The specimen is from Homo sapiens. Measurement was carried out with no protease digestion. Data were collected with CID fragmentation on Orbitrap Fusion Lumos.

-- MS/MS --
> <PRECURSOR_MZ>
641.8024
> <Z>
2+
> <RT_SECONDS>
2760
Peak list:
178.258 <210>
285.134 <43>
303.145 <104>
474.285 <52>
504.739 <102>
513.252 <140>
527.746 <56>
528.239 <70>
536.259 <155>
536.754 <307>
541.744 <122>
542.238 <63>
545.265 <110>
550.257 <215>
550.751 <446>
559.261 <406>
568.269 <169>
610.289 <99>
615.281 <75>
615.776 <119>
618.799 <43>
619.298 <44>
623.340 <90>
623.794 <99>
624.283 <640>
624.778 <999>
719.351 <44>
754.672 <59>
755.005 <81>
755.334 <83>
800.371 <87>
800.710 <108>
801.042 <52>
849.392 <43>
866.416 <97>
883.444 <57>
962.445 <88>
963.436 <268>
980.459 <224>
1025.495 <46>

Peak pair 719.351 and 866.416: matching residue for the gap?
They sit 147.065 apart, and that matches phenylalanine (F) (residue mass 147.068).

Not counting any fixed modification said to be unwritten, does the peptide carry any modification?
No, none to report.

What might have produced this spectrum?
QEFRASFNHF (0.99)

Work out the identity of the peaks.
b9-NH3++ (550.751) | b9++ (559.261) | b8-NH3+ (963.436) | b8+ (980.459) | b9-H2O++ (550.257) | y8++ (513.252) | y2+ (303.145) | y8-NH3++ (504.739) | b7+ (866.416) | b8-H2O+ (962.445) | y8+ (1025.495) | b6+ (719.351) | y2-H2O+ (285.134) | b7-NH3+ (849.392)

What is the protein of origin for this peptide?
Alpha-actinin-4 (ACTN4, O43707), residues 768 to 777.